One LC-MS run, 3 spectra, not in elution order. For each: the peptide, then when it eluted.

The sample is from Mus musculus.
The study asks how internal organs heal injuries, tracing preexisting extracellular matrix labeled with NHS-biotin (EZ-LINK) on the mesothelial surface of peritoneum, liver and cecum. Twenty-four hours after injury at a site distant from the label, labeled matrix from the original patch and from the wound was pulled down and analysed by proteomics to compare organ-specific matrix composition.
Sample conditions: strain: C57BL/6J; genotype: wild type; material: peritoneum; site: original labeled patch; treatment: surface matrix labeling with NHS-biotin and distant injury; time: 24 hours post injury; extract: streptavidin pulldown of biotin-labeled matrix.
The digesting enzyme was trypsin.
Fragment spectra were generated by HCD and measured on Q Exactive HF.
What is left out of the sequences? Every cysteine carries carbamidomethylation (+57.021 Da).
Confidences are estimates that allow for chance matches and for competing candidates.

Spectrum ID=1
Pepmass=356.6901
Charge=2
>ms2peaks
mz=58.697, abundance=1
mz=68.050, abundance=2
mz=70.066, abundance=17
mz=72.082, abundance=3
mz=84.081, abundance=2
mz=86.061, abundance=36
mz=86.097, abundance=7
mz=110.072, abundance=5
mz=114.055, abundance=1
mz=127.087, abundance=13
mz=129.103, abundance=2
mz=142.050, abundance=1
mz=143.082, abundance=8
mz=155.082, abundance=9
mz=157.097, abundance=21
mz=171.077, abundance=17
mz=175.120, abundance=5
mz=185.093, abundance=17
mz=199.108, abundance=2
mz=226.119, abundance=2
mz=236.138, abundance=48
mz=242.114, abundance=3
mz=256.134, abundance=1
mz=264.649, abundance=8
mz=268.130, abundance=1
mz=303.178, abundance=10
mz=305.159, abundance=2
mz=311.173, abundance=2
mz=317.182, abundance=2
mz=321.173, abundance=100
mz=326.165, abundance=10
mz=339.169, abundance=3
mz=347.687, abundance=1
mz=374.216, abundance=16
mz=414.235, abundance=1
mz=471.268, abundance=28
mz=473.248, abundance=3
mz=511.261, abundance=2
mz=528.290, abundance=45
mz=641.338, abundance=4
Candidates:
1. PSGPAGAR - 98%
Annotated peaks: 70.066 (imm(P)), 127.087 (internal GP-CO), 155.082 (internal GP), 157.097 (a2), 175.120 (y1), 185.093 (b2), 226.119 (internal GPA), 236.138 (y5²⁺), 242.114 (b3), 256.134 (y6-NH3²⁺), 264.649 (y6²⁺), 303.178 (y3), 311.173 (a4), 339.169 (b4), 347.687 (precursor-H2O²⁺), 374.216 (y4), 471.268 (y5), 511.261 (y6-NH3), 528.290 (y6)
Eluted at 18.9 min

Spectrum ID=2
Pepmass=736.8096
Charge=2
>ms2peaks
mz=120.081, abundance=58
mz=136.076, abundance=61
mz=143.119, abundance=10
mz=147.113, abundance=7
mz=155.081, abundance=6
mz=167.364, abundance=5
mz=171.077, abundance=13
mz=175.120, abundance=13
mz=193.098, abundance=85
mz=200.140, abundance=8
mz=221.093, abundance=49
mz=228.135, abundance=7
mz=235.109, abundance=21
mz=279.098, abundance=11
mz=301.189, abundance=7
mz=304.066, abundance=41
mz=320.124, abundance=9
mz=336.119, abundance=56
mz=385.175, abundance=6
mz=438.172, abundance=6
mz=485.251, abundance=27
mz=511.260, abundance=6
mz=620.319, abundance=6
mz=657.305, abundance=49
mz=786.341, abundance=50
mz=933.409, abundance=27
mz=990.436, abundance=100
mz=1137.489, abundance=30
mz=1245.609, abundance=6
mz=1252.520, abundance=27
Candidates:
1. GYDFGFEGDFYR - 99%
Annotated peaks: 120.081 (imm(F)), 136.076 (imm(Y)), 175.120 (y1), 193.098 (a2), 221.093 (b2), 279.098 (internal YD), 320.124 (internal DFG), 336.119 (b3), 485.251 (y3), 657.305 (y5), 786.341 (y6), 933.409 (y7), 990.436 (y8), 1137.489 (y9), 1252.520 (y10)
Eluted at 88.7 min

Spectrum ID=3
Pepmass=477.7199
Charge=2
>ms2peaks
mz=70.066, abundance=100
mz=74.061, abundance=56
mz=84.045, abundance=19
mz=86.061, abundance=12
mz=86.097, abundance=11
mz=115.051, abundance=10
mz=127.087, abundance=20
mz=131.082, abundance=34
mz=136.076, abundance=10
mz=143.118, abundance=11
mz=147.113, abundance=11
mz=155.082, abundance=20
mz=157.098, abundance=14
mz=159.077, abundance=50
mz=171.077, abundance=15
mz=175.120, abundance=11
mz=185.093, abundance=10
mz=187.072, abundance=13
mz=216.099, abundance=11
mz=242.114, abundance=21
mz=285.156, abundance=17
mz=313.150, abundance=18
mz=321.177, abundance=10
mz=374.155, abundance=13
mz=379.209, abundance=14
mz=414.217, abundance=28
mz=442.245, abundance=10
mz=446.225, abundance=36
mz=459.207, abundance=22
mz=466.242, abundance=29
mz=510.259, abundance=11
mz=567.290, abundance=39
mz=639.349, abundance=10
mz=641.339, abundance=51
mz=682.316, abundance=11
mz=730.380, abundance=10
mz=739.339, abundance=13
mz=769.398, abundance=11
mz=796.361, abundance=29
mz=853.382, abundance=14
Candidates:
1. TGGGDTSFGR - 99%
Annotated peaks: 74.061 (a1), 131.082 (a2), 159.077 (b2), 175.120 (y1), 216.099 (b3), 379.209 (y3), 466.242 (y4), 567.290 (y5), 682.316 (y6), 739.339 (y7), 796.361 (y8), 853.382 (y9)
Eluted at 23.4 min